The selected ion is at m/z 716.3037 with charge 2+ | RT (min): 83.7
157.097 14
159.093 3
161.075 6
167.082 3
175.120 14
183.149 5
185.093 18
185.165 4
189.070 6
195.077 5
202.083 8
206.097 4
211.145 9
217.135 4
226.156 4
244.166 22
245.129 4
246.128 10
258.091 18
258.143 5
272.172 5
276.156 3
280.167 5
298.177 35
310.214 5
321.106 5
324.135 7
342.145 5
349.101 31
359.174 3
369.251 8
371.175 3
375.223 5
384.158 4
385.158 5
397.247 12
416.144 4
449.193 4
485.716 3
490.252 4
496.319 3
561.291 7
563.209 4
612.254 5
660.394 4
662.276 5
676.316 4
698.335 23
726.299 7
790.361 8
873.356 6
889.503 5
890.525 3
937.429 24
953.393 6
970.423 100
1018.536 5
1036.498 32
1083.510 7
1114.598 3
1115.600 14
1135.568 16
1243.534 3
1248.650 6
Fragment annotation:
mz,ion
175.12,y1 +R
449.19,y4 +GGC[Carbamidomethyl]
612.25,y5 +Y
726.30,y6 +N
970.42,y8 +PF
485.72,y8^2
1083.51,y9 +I
1243.53,y10 +C[Carbamidomethyl]
189.07,b2 +GM
349.10,b3 +C[Carbamidomethyl]
953.39,y8-NH3
161.08,a2
321.11,a3
359.17,int PFN
371.18,int C[Carbamidomethyl]IP
Best hit: GMC[Carbamidomethyl]IPFNYGGC[Carbamidomethyl]R (confidence 99%)
Mods: carbamidomethylation on C3 and carbamidomethylation on C11 | Calculated mass: 1430.5893 Da | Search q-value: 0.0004 | Source protein: Spondin-1 (A0A8R2ALG5) | Organism: Bombyx mori | Neutral mass: 1430.593 Da | Order not fixed by the main ion series: G1-M2, P5-F6, G9-C11
Looks chimeric with: SPLVVFNDADVEK/2 at m/z 716.87, with b2 185.09, y2 276.16, b3 298.18, y3 375.22, b4 397.25, y4 490.25, y5 561.29, y6 676.32, y7 790.36, y8 937.43, y9 1036.50, y10 1135.57, y11 1248.65

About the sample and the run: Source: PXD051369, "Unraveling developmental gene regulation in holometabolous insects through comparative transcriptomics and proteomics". Species sampled: Bombyx mori. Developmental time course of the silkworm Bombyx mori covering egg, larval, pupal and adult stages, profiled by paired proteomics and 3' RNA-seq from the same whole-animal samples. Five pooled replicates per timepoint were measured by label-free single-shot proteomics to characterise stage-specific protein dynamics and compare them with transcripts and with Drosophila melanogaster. Enzyme: trypsin. Fragmentation was carried out by HCD, with Orbitrap Exploris 480 as the instrument.